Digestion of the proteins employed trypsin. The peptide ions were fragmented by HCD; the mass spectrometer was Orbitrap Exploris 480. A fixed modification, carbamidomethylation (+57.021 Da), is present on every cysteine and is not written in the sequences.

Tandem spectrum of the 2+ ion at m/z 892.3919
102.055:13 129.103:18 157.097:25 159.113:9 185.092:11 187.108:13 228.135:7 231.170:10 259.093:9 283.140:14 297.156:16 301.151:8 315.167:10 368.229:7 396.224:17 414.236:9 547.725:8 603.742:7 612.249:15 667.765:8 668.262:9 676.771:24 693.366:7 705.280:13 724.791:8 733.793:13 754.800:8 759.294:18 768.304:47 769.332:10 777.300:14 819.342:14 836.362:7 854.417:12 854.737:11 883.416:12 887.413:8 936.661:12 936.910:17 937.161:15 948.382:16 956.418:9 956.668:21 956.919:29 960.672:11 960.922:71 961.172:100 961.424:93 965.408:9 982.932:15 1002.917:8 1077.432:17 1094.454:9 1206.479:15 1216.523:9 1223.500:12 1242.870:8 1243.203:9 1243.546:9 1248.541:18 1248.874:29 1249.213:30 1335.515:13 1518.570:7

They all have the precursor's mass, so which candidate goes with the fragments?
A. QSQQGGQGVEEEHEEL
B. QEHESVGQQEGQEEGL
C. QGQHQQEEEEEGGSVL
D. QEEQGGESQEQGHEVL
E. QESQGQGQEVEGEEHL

C, that is, QGQHQQEEEEEGGSVL.

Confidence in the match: firm
Peaks accounted for: Imm-E = 102.055; y2 = 231.170; internal GGSV = 301.151; y5-H2O = 414.236; b9^2+ = 547.725; b10-NH3^2+ = 603.742; b10^2+ = 612.249; b11-H2O^2+ = 667.765; b11-NH3^2+ = 668.262; b11^2+ = 676.771; b12^2+ = 705.280; b13-H2O^2+ = 724.791; b13^2+ = 733.793; b14-H2O^2+ = 768.304; b14^2+ = 777.300; b7-NH3 = 819.342; b7 = 836.362; b8-NH3 = 948.382; b8 = 965.408; b9-NH3 = 1077.432; b9 = 1094.454; b10-NH3 = 1206.479; b10 = 1223.500; b11-NH3 = 1335.515